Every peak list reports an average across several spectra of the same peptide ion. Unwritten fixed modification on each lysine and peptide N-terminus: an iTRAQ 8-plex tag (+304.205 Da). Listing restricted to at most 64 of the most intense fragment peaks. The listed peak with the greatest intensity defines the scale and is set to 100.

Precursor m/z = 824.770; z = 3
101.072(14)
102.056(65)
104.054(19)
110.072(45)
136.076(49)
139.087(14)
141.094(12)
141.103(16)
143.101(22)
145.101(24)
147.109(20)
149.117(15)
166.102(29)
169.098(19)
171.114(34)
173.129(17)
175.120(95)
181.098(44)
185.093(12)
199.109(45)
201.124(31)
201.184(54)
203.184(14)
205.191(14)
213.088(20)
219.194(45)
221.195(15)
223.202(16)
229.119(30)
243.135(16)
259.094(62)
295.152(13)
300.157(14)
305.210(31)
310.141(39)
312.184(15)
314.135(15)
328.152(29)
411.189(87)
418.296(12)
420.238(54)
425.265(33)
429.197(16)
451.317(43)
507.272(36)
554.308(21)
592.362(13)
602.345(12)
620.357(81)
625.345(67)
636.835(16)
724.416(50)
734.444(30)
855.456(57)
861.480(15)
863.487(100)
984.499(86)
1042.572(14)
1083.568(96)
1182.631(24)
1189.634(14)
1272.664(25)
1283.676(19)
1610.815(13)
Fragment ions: 175.12 = y1 +R | 312.18 = y2 +H | 425.27 = y3 +L | 554.31 = y4 +E | 625.35 = y5 +A | 724.42 = y6 +V | 855.46 = y7 +M | 984.50 = y8 +E | 1083.57 = y9 +V | 1182.63 = y10 +V | 1283.68 = y11 +T | 1610.82 = y14 +PTE | 420.24 = b1 +D | 507.27 = b2 +S | 620.36 = b3 +L | 1189.63 = b8 | 295.15 = y2-NH3 | 602.35 = b3-H2O | 1042.57 = b7-H2O | 1272.66 = b9-H2O | 592.36 = a3 | 171.11 = int VA | 173.13 = int SL-CO | 181.10 = int PT-H2O | 199.11 = int PT | 201.12 = int SL | 229.12 = int VE | 243.14 = int LE | 300.16 = int VAE | 310.14 = int EPT-H2O | 328.15 = int EPT | 429.20 = int PTET | 102.06 = Imm-E | 104.05 = Imm-M | 110.07 = Imm-H | 305.21 = intact tag
Candidate sequences:
#1 DSLLEPTETVVEMVAELHR (confidence 99%)
Modifications: only the fixed ones; Formula: C100[13C]7H178N27[15N]O36S; Calculated monoisotopic mass: 2471.2884 Da; Cleavages seen: 15 of 18; Protein match: Nucleoid-associated protein YejK (yejK, P33920); Position in protein: 27-45; Residues the ladder does not order: L4-E5, P6-E8

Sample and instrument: Species sampled: Escherichia coli. Fragmented by HCD.